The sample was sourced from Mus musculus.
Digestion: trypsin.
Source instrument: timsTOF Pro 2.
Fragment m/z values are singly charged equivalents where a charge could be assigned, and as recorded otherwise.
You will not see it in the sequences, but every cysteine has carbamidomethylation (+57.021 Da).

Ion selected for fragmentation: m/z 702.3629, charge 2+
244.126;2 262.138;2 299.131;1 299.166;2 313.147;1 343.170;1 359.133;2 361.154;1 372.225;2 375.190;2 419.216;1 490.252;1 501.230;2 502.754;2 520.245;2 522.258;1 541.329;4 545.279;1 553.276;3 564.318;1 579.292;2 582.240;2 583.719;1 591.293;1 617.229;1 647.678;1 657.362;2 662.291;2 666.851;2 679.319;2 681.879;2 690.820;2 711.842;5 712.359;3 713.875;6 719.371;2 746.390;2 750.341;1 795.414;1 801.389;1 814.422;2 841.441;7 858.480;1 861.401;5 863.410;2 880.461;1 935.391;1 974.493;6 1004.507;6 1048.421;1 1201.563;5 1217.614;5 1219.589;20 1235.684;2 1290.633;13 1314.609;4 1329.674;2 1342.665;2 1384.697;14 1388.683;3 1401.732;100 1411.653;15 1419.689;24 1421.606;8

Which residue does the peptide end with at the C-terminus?
K (lysine).

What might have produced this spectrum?
IANTYHLTEVDK
Estimated confidence: 99%

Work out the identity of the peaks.
y2-H2O at 244.126 | y2 at 262.138 | b3 at 299.166 | y4 at 490.252 | y8 2+ at 502.754 | b9 2+ at 522.258 | b5-H2O at 545.279 | y9 2+ at 553.276 | y5 at 591.293 | b7-H2O at 795.414 | y7 at 841.441 | y8 at 1004.507 | y10-H2O at 1201.563 | y10 at 1219.589 | y11 at 1290.633

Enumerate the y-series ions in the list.
y2, y4, y5, y7, y8, y9, y10 and y11.

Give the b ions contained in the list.
b3 and b9.

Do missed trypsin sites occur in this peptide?
No missed sites.

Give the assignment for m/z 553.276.
At m/z 553.276: y9 2+, corresponding to the last 9 residues (TYHLTEVDK), charge 2+.